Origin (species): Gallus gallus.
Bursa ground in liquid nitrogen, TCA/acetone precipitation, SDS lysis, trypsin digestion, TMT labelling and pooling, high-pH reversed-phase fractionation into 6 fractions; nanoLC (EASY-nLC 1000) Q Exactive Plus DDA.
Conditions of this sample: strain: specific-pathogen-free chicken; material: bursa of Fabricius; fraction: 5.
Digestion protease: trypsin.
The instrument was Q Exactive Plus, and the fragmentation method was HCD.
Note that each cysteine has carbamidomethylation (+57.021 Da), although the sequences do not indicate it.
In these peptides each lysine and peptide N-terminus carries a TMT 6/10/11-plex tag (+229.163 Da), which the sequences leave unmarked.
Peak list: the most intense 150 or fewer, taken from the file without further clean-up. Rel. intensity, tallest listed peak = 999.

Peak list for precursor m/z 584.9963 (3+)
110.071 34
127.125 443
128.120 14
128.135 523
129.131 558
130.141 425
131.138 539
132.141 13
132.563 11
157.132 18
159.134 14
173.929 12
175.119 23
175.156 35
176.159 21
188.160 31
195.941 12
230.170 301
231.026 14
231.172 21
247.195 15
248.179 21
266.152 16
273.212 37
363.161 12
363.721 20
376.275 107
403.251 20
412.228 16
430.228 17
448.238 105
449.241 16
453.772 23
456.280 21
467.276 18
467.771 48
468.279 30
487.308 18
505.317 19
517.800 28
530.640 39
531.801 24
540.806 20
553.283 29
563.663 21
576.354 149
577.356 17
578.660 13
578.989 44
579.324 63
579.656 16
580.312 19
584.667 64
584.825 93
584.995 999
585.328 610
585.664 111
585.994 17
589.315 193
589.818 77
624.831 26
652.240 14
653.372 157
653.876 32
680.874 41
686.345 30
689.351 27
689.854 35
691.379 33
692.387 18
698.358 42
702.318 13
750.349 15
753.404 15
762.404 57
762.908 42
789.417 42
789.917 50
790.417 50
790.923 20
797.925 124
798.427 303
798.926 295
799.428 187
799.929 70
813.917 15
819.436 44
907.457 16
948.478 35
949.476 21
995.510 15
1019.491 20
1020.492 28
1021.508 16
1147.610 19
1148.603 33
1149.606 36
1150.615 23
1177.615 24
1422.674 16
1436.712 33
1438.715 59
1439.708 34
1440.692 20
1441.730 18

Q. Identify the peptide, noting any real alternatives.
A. W[Dioxidation]KEQDAEK, probability 0.90

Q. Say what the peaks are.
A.
- 127.125: reporter ion
- 128.135: reporter ion
- 129.131: reporter ion
- 130.141: reporter ion
- 131.138: reporter ion
- 132.141: reporter ion isotope
- 230.170: tag ion
- 231.172: tag ion isotope
- 376.275: y1
- 403.251: b2++
- 448.238: b1
- 449.241: b1 isotope
- 467.771: b3++
- 487.308: y2-H2O
- 505.317: y2
- 531.801: b4++
- 576.354: y3
- 577.356: y3 isotope
- 578.989: p-H2O+++
- 579.324: p-NH3+++
- 579.656: p-NH3+++ isotope
- 580.312: b5-H2O++
- 584.995: p+++
- 585.328: p+++ isotope
- 585.664: p+++ 2nd isotope
- 585.994: p+++ 3rd isotope
- 589.315: b5++
- 589.818: b5++ isotope
- 624.831: b6++
- 653.372: y7++
- 653.876: y7++ isotope
- 689.351: b7++
- 689.854: b7++ isotope
- 691.379: y4
- 692.387: y4 isotope
- 819.436: y5
- 948.478: y6
- 949.476: y6 isotope
- 1177.615: b5